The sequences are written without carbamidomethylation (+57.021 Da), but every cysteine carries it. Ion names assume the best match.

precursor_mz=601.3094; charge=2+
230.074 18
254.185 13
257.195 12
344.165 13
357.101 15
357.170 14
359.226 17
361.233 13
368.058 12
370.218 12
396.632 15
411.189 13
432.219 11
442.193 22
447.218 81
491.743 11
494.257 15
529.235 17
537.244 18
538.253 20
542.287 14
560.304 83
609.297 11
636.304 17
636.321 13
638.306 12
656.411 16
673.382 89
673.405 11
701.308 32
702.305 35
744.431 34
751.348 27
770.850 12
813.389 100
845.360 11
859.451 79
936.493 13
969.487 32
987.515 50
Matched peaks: 447.218 [y4], 560.304 [y5 +L], 673.382 [y6 +I], 744.431 [y7 +A], 859.451 [y8 +D], 987.515 [y9 +Q], 494.257 [y9^2], 529.235 [b5], 542.287 [y5-18], 969.487 [y9-18]
ID: DVQDAILNDAK
Estimated confidence: 99%
Formula: C50H84N14O20
Theoretical neutral mass: 1200.5986 Da
Error: +4.7 ppm
From protein: Pectate lyase (BKM63_19780, A0A1J7CFQ0)
Order taken from the database: D1-V2, N8-K11

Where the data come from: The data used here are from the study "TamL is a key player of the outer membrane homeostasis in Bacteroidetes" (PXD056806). Species sampled: Flavobacterium johnsoniae. The sample: medium: CYE medium. The proteins underwent trypsin digestion. Tandem mass spectra were obtained on timsTOF Pro.